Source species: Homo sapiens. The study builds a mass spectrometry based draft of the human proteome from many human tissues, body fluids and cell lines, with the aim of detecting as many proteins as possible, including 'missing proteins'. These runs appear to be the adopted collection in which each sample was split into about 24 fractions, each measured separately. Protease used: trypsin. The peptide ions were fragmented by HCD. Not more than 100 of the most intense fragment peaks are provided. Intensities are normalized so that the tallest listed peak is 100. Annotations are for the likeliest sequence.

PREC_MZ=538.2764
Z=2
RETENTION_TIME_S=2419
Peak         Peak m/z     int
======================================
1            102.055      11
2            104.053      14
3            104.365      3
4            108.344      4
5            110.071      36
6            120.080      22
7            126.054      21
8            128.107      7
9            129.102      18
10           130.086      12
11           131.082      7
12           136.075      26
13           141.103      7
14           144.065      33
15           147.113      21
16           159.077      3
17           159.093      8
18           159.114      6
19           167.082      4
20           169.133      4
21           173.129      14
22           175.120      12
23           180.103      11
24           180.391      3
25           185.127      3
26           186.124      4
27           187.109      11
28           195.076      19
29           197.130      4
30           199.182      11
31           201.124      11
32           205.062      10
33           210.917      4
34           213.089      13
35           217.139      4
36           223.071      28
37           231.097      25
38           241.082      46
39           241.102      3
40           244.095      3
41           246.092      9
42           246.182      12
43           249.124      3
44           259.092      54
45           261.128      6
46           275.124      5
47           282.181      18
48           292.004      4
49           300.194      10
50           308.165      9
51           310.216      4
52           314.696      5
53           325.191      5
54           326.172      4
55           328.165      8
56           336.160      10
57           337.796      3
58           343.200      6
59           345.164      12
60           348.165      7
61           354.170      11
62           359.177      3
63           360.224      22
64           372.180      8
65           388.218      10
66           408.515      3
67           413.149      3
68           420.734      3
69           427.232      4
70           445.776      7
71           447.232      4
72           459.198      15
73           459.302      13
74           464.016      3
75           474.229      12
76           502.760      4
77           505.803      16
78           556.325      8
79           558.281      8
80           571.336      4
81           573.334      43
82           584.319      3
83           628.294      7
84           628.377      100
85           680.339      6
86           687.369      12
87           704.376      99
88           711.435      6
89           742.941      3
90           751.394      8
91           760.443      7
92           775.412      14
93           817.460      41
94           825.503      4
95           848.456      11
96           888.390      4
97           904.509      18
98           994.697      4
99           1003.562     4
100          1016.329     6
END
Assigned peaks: 147.113 [y1] | 246.182 [y2] | 360.224 [y3] | 573.334 [y5] | 704.376 [y6] | 817.460 [y7] | 259.092 [b2] | 372.180 [b3] | 129.102 [y1-18] | 130.086 [y1-17] | 343.200 [y3-17] | 241.082 [b2-18] | 354.170 [b3-18] | 144.065 [a1] | 231.097 [a2] | 359.177 [internal-IMN] | 427.232 [internal-NVNV] | 459.198 [internal-MNVN] | 102.055 [E immonium] | 104.053 [M immonium]
Ranked matches: {"[Acetyl]-ESIMNVNVK": 0.99}
Elemental formula: C45H78N12O16S; Calculated mass: 1074.5379 Da; Precursor mass error: +0.3 ppm; Order taken from the database: E1-S2, N5-V6